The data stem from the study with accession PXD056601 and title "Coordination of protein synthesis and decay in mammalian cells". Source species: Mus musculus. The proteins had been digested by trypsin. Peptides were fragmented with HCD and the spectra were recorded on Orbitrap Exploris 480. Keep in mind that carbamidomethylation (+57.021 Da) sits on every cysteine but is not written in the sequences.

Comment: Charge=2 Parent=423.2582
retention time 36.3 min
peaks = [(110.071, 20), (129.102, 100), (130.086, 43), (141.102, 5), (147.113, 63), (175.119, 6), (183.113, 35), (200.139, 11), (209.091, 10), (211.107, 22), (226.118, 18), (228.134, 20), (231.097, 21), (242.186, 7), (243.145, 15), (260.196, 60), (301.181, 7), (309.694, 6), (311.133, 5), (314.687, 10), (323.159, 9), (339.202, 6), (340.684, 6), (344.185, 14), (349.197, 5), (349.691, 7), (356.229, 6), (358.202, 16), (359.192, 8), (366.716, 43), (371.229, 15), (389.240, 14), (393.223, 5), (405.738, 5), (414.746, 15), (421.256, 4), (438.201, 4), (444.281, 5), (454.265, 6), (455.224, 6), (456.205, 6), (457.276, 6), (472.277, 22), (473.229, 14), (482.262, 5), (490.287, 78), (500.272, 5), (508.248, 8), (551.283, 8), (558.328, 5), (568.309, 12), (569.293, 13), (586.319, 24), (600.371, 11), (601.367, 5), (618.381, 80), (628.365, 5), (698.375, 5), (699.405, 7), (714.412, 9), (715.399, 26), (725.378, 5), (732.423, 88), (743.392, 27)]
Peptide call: LNKTELK
Probability correct: 99%
Modified residues: none
Calculated mass: 844.5018 Da
Precursor mass error: +0.0 ppm
Bonds covered: 6 of 6
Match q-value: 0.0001
From protein: Protein S100-A4 (S100a4, P07091)
Residues: 29-35
Observed mass: 844.502 Da
Annotated peaks: y(1) (147.113), y(2) (260.196), y(3) (389.240), y(4) (490.287), y(5) (618.381), y(5)^2 (309.694), y(6) (732.423), y(6)^2 (366.716), b(2) (228.134), b(3) (356.229), b(4) (457.276), b(5) (586.319), b(6) (699.405), y(1)-H2O (129.102), y(1)-NH3 (130.086), y(2)-H2O (242.186), y(3)-H2O (371.229), y(4)-H2O (472.277), y(5)-H2O (600.371), y(5)-NH3^2 (301.181), y(6)-H2O (714.412), y(6)-NH3 (715.399), y(6)-NH3^2 (358.202), b(2)-NH3 (211.107), b(3)-NH3 (339.202), b(5)-H2O (568.309), b(5)-NH3 (569.293), a(2) (200.139), a(5) (558.328), parent-NH3^2 (414.746), int(TE) (231.097), int(NK) (243.145), int(KTE) (359.192)